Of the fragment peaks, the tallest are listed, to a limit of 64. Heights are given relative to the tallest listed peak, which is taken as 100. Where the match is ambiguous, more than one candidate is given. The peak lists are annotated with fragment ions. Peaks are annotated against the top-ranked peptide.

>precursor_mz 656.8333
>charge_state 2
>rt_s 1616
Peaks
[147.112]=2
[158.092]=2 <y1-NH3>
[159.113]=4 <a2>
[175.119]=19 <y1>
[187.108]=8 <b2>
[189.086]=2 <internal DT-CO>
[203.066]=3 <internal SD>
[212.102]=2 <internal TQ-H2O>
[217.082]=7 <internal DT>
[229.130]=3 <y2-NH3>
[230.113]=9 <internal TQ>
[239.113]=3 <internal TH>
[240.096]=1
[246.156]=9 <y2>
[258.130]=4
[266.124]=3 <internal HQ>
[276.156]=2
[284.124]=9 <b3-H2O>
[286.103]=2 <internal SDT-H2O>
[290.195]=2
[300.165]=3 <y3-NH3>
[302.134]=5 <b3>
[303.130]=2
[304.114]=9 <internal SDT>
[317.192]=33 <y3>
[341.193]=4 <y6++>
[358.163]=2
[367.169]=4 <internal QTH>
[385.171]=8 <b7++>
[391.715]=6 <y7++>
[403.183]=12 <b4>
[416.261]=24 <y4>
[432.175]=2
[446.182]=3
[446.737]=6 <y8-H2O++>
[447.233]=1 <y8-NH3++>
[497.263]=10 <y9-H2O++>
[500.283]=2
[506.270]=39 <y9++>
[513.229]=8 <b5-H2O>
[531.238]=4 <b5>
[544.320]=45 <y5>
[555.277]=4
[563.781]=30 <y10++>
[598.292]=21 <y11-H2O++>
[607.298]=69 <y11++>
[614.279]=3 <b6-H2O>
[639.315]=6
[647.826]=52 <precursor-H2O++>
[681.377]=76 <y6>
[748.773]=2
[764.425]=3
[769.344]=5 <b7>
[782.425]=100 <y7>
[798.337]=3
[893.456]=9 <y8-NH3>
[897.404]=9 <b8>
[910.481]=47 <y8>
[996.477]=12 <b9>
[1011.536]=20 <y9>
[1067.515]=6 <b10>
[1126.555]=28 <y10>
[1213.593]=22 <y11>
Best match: VSDTQTHQVAAR
Confidence: 99%
PTMs: none | Theoretical neutral mass: 1311.6531 Da | Error: -0.8 ppm | Explained intensity: 95% | Backbone bonds with an ion: 11 of 11 | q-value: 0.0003 | Observed mass: 1311.652 Da | Order not shown by the fragments: none

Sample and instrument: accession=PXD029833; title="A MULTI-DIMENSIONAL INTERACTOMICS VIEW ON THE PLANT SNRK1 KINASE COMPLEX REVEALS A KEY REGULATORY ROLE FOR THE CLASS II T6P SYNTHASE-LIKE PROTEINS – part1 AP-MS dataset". Sample origin: Arabidopsis thaliana. For digestion, trypsin was used.